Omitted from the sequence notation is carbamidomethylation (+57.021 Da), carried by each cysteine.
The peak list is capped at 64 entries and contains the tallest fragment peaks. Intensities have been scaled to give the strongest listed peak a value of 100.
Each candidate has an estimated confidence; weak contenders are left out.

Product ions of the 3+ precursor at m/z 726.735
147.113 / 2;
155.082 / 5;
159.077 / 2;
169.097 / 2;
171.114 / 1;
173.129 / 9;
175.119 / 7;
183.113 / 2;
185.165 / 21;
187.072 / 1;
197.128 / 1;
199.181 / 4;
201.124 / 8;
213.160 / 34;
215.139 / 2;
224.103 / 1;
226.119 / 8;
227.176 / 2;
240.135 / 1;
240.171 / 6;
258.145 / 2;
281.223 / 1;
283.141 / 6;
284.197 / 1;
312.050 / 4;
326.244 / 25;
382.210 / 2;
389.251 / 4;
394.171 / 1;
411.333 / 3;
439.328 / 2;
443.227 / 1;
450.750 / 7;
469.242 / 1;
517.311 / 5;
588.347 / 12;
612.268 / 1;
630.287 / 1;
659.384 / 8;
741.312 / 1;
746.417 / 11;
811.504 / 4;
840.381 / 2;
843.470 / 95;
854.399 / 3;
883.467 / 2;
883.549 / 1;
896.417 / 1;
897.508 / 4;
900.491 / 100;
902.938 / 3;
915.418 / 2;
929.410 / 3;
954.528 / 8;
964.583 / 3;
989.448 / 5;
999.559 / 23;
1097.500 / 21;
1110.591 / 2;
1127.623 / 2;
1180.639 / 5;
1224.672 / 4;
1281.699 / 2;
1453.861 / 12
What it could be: {"LVILGSGQEGPQVGPSAAQTLR": "very high"}
Mods: none
Backbone bonds with an ion: 15 of 21
From protein: A disintegrin and metalloproteinase with thrombospondin motifs 4 (Adamts4, Q8BNJ2)
Location: 265-286
Taxon: Mus musculus
Neutral mass: 2177.183 Da
Fragment assignments: 175.119: y1, 389.251: y3, 517.311: y4, 588.347: y5, 659.384: y6, 746.417: y7, 843.470: y8, 900.491: y9, 450.750: y9++, 999.559: y10, 1127.623: y11, 1224.672: y12, 1281.699: y13, 213.160: b2, 326.244: b3, 439.328: b4, 897.508: b9, 954.528: b10, 883.467: y9-NH3, 1110.591: y11-NH3, 185.165: a2, 411.333: a4, 155.082: int(GP), 159.077: int(SA), 171.114: int(LG), 187.072: int(EG), 197.128: int(TL-H2O), 199.181: int(IL-CO), 215.139: int(TL), 226.119: int(PQ), 227.176: int(IL), 240.135: int(LGS-H2O), 258.145: int(LGS), 283.141: int(GPQ), 284.197: int(ILG), 382.210: int(GPQV)

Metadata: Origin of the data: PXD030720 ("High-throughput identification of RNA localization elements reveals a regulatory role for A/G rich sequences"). Sample: Mus musculus. Sample conditions: material: RNA pull-down eluate from differentiated neuronal cell lysate; extract: desthiobiotinylated RNA affinity purification. The proteins underwent trypsin digestion. What were the spectra measured on? Q Exactive HF. Charge deconvolution was applied to those fragments whose charge was readable.